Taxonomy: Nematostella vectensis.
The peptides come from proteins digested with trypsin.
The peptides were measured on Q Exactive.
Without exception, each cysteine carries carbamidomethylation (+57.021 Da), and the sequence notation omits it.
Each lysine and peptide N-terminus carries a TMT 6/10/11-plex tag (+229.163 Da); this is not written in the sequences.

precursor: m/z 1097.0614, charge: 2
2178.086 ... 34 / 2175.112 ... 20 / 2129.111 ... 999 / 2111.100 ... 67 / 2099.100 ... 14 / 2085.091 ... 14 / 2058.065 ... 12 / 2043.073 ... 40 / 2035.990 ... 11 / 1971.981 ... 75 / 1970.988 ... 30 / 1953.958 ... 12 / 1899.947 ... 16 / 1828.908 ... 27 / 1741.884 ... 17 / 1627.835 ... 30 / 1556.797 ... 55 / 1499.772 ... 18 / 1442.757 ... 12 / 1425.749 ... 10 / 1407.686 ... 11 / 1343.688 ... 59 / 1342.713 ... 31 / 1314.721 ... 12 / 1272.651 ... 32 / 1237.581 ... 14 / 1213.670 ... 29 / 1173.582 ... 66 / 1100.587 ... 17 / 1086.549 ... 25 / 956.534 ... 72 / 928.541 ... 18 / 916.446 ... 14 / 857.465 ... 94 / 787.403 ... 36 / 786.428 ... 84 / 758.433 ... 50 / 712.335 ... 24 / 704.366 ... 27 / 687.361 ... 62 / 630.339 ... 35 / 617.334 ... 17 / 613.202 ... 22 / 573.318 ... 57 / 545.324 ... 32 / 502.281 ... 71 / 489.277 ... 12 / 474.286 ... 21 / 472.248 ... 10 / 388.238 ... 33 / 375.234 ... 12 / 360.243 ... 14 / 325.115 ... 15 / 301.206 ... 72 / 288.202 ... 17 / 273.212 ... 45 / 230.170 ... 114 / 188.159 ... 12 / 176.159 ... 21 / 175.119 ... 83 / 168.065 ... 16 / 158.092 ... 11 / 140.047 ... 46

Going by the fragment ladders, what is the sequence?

The precursor m/z of 1097.0614 at charge 2+ translates to a neutral mass of 2192.108 Da.

Series: y; read from: C-terminus; start: water plus a proton (19.018):
y1 175.119: +156.101 = R
y2 288.202: +113.083 = L/I
y3 375.234: +87.032 = S
y4 489.277: +114.043 = N
y5 617.334: +128.057 = Q
y6 704.366: +87.032 = S
y? 1237.581: +533.215 = residues not identified by this step
y? 1407.686: +170.105 = possibly A + V, or G + L/I (order not shown)
Difference between MH+ and the last y ion: 785.43 = residues not identified by this step

b series from the N-terminal end, starting value H+ (1.007):
b1 301.206: +300.199 = A with the terminal +229.16
b2 388.238: +87.032 = S
b3 502.281: +114.043 = N
b4 573.318: +71.037 = A
b5 630.339: +57.021 = G
b6 687.361: +57.022 = G
b7 786.428: +99.067 = V
b8 857.465: +71.037 = A
b9 956.534: +99.069 = V
b11 1100.587: +144.053 = possibly G + S (order not shown)
b12 1213.670: +113.083 = L/I
b13 1342.713: +129.043 = E

b 1342.713 plus y 704.366 differs from the neutral mass plus two protons by 147.04 = M(+15.99)

Putting the steps together: ASNAGGVAV<144.053>LEM(ox)SQNSLR. This is not a full sequence. L is written for L/I.

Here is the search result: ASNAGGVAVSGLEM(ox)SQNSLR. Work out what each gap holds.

The gap of 144.053 is SG, calculated 144.053.
Peptide mass: 2192.106 Da (calculated).

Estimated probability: 0.99
Fragment matches: {"175.119": "y(1)", "288.202": "y(2)", "375.234": "y(3)", "489.277": "y(4)", "617.334": "y(5)", "704.366": "y(6)", "1237.581": "y(11)", "1407.686": "y(13)", "301.206": "b(1)", "388.238": "b(2)", "502.281": "b(3)", "573.318": "b(4)", "630.339": "b(5)", "687.361": "b(6)", "786.428": "b(7)", "857.465": "b(8)", "956.534": "b(9)", "1100.587": "b(11)", "1213.670": "b(12)", "1342.713": "b(13)", "158.092": "y(1)-NH3", "472.248": "y(4)-NH3", "787.403": "y(7)-CH4SO", "916.446": "y(8)-CH4SO", "1086.549": "y(10)-CH4SO", "1173.582": "y(11)-CH4SO", "1272.651": "y(12)-CH4SO", "1343.688": "y(13)-CH4SO", "1442.757": "y(14)-CH4SO", "1499.772": "y(15)-CH4SO", "1556.797": "y(16)-CH4SO", "1627.835": "y(17)-CH4SO", "1741.884": "y(18)-CH4SO", "1828.908": "y(19)-CH4SO", "1425.749": "b(14)-CH4SO", "273.212": "a(1)", "360.243": "a(2)", "474.286": "a(3)", "545.324": "a(4)", "758.433": "a(7)", "928.541": "a(9)", "1314.721": "a(13)", "230.170": "whole tag"}